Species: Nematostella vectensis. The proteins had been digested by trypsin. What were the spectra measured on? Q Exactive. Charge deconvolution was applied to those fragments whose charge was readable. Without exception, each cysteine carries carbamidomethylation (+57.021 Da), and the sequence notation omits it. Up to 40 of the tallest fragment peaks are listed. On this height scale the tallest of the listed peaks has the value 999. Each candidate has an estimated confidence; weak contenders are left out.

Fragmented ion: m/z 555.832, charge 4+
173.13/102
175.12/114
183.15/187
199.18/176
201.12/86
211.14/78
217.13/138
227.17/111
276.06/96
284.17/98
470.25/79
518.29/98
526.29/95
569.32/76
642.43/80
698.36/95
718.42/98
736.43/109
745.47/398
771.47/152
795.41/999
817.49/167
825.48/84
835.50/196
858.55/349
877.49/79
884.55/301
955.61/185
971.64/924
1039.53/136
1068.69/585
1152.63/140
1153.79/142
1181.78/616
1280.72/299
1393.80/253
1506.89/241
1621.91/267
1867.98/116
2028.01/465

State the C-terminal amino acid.
K, that is, lysine.

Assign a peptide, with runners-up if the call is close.
KGVPILHIIPIPFPEVWHK
Assignment confidence: 0.99

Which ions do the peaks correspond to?
284.17 = y2; 470.25 = y3; 569.32 = y4; 698.36 = y5; 795.41 = y6; 1039.53 = y8; 745.47 = b7; 858.55 = b8; 971.64 = b9; 1068.69 = b10; 1181.78 = b11; 817.49 = b15-18^2; 1153.79 = a11; 183.15 = int PI-28; 199.18 = int IL-28; 211.14 = int PI; 227.17 = int IL

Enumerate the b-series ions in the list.
b7, b8, b9, b10 and b11.

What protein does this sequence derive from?
Glutaminyl-peptide cyclotransferase (NEMVEDRAFT_v1g12286, A7SRT3), residues 248 to 266.

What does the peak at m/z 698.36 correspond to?
Ion: y5. m/z: 698.36. Corresponds to the last 5 residues (EVWHK), charge 1+.

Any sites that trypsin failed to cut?
The chain stayed uncut after K1, which makes 1.